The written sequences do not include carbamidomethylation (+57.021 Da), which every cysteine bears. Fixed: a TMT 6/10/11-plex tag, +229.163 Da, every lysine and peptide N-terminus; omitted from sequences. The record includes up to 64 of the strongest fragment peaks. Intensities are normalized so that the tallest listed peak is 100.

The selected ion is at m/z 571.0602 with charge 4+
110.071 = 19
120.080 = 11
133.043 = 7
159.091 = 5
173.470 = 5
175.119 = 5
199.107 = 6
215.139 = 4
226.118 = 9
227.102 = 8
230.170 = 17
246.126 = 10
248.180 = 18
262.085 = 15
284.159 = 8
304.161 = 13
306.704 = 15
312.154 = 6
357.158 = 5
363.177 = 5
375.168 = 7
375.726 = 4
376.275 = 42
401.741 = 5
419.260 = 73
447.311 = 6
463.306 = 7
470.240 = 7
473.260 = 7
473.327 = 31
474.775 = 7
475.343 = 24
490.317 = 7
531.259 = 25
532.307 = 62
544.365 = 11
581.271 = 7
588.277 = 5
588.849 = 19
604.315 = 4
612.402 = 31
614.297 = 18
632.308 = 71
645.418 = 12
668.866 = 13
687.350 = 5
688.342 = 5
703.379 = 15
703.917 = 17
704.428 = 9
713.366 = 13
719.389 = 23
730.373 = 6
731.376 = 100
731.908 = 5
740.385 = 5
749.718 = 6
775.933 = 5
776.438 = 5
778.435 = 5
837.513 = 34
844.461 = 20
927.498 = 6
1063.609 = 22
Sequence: DADTVITCLPEPQHVK, probability 99%
Modifications: only the fixed ones
Calculated monoisotopic mass: 2280.2190 Da
Error: -3.2 ppm
Backbone bonds with an ion: 11 of 15
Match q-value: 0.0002
From protein: 3-hydroxyisobutyrate dehydrogenase (CTHT_0036890, G0S7M8)
Location: 93-108
Measured neutral mass: 2280.212 Da
Fragment annotation: H immonium (110.071) | C(cam) immonium (133.043) | internal-PE-CO (199.107) | internal-IT (215.139) | internal-PQ (226.118) | internal-PE (227.102) | whole tag (230.170) | internal-TC (262.085) | y3++ (306.704) | internal-ITC-H2O (357.158) | internal-PQH (363.177) | internal-ITC (375.168) | y1 (376.275) | y5++ (419.260) | y6-H2O++ (474.775) | y2 (475.343) | b3 (531.259) | y7++ (532.307) | y8++ (588.849) | a4 (604.315) | y3 (612.402) | b4-H2O (614.297) | b4 (632.308) | y9++ (668.866) | internal-PEPQHV (688.342) | a5 (703.379) | b5-H2O (713.366) | y10++ (719.389) | b5 (731.376) | y11++ (775.933) | y11++ 13C (776.438) | y5 (837.513) | b6 (844.461) | b7-H2O (927.498) | y7 (1063.609)

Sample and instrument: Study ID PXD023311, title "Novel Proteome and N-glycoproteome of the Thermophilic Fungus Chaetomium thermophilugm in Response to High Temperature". Sample source (organism): Thermochaetoides thermophila. The sample: strain: CGMCC 3.17990; material: mycelium; medium: CCM medium; time: 3 days growth; temperature: 30, 50 and 55 °C mixed in one TMT set; fraction: 14. Digestion enzyme: trypsin. The instrument was Q Exactive Plus, and the fragmentation method was HCD.